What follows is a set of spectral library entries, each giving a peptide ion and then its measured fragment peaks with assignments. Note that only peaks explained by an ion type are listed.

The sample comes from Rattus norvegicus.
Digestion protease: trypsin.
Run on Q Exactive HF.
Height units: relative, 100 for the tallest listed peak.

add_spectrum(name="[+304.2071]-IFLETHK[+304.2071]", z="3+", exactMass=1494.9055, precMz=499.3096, mass_to_charge=np.array([110.071,120.081,239.114,305.214,390.304,418.299,451.320,537.372,565.367,588.379,650.457,671.416,678.451,689.427,779.499,800.459,807.494,818.469,880.546,890.532,908.542,931.553,1078.621,1495.913]), int=np.array([83,22,9,24,14,56,100,5,84,94,8,6,54,44,8,11,59,15,4,12,20,8,16,20]), ion=["immonium H","immonium F","internal TH","intact tag","a1","b1","y1","a2","b2","y2","a3","y3-H2O","b3","y3","a4","y4-H2O","b4","y4","a5","b5-H2O","b5","y5","y6","precursor"])
Certainty: secure, 99%

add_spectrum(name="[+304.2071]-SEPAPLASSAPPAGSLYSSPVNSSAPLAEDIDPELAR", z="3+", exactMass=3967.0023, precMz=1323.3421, mass_to_charge=np.array([175.119,266.150,323.172,359.240,410.203,521.289,523.288,585.335,661.384,689.379,700.363,786.432,813.448,899.515,928.473,970.553,1057.516,1057.587,1126.607,1128.549,1144.617,1187.659,1197.644,1215.654,1338.690,1409.728,1496.760,1583.791,1697.835,1893.956,2736.348]), int=np.array([7,7,5,5,6,18,7,100,5,49,10,11,11,23,11,29,7,9,10,13,20,13,30,77,59,12,10,9,7,15,7]), ion=["y1","internal PAP","internal PPAG","y3","internal PPAGS","b2","internal PPAGSL","y5","a4","b4","y6","b5","y7","b6","y8","b7","y9","b8","b9-H2O","y10","b9","a10","b10-H2O","b10","y12","y13","y14","y15","y16","y18","y27-NH3"])
Certainty: secure, 99%

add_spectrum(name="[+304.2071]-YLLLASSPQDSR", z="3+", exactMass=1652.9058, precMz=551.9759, mass_to_charge=np.array([175.119,226.118,262.151,305.214,341.146,377.178,440.283,468.278,505.237,581.362,585.262,602.289,666.451,689.321,694.446,758.340,776.353,807.530,829.379,847.390,878.567,960.474]), int=np.array([7,4,32,8,5,4,8,35,5,74,6,48,8,15,100,3,37,18,6,34,3,10]), ion=["y1","internal PQ","y2","intact tag","internal PQD","y3","a1","b1","y4","b2","y5-NH3","y5","a3","y6","b3","y7-H2O","y7","b4","y8-H2O","y8","b5","y9"])
Certainty: secure, 99%

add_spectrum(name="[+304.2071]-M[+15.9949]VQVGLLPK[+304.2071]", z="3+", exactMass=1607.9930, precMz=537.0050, mass_to_charge=np.array([228.134,305.214,451.320,452.250,523.323,548.373,551.318,615.379,651.382,661.457,679.377,714.448,750.450,771.468,778.445,835.466,884.552,920.556,948.551]), int=np.array([3,8,29,21,7,100,19,5,5,4,43,3,4,14,13,54,7,5,14]), ion=["internal VQ","intact tag","y1","b1","a2","y2","b2","b3-CH4SO","a3","y3","b3","b4-CH4SO","a4","b5-CH4SO","b4","b5","b6-CH4SO","a6","b6"])
Certainty: secure, 99%

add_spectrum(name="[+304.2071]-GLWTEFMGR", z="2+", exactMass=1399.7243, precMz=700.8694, mass_to_charge=np.array([120.081,158.092,159.092,175.119,215.114,305.215,362.236,475.320,510.249,661.400,740.339,762.447,891.490,926.419,1400.732]), int=np.array([42,5,9,17,4,11,6,8,18,8,5,5,20,8,100]), ion=["immonium F","y1-NH3","immonium W","y1","y2-NH3","intact tag","b1","b2","y4","b3","y6","b4","b5","y7","precursor"])
Certainty: secure, 99%